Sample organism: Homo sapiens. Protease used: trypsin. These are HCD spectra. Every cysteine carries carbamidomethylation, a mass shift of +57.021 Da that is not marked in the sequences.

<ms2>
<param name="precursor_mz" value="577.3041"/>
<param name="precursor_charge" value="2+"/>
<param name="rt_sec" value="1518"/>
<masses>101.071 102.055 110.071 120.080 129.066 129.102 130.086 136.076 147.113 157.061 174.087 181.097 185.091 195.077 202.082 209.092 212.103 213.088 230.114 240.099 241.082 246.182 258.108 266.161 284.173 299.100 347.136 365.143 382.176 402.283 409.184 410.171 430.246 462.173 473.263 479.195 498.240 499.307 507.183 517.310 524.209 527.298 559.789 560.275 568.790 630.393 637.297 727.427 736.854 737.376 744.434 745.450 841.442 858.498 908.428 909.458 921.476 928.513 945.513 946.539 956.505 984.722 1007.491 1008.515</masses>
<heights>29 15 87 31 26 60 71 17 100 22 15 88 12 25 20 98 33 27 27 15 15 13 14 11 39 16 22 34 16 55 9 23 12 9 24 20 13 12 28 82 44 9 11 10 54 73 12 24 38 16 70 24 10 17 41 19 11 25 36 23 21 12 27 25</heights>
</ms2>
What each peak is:
mz,ion
147.113,y1
246.182,y2
402.283,y3
517.310,y4
630.393,y5
744.434,y6
945.513,y8
473.263,y8(2+)
209.092,b2
410.171,b4
524.209,b5
637.297,b6
908.428,b8
1007.491,b9
129.102,y1-18
130.086,y1-17
507.183,b5-17
181.097,a2
382.176,a4
568.790,parent-17(2+)
174.087,internal SN-28
185.091,internal PS
202.082,internal SN
101.071,imm Q
Candidate peptides:
1. (pyro)-QPSNNLDRVK: 0.99
Precursor mass error: +4.3 ppm; Intensity explained: 56%; Source protein: Protein kinase C alpha type (PRKCA, P17252); Protein positions: 326-335; Order not fixed by the main ion series: Q1-P2, S3-N4